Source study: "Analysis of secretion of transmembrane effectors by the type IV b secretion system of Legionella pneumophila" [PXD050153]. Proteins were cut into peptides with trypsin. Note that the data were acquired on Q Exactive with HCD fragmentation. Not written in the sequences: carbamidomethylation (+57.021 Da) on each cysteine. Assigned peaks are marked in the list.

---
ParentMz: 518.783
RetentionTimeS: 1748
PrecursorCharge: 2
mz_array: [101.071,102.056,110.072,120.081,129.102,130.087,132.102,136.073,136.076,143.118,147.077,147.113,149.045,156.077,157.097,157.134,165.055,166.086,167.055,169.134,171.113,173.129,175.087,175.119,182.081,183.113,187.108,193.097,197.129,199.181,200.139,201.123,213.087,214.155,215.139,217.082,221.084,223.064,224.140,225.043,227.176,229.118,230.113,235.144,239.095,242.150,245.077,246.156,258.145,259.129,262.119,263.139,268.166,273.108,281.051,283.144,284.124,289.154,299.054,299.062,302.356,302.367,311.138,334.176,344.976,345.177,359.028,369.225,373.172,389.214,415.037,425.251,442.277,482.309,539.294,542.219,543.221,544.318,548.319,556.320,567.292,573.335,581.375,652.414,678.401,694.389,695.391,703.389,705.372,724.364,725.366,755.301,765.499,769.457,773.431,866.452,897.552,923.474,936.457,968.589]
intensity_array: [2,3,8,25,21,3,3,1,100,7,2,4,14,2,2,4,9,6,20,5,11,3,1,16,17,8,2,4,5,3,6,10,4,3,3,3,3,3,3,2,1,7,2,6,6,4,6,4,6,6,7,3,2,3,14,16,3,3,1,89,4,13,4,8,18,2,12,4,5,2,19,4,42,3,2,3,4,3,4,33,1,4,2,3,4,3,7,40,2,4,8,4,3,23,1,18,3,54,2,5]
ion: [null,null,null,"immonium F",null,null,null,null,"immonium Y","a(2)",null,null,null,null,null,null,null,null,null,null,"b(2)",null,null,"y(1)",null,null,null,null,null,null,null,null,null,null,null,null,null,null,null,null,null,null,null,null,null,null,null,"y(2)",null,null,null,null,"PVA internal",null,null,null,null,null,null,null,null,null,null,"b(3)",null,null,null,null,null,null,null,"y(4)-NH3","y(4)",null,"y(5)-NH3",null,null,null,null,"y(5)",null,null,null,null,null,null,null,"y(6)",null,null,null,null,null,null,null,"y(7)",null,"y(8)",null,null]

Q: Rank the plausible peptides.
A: IGYFNPVAR (99%)

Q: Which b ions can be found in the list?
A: b2 and b3.

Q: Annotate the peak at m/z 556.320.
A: m/z 556.320 is due to y(5), that is, the last 5 residues (NPVAR), charge 1+.

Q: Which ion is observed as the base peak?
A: The peak at m/z 136.076 belongs to immonium Y, i.e. the immonium ion of tyrosine.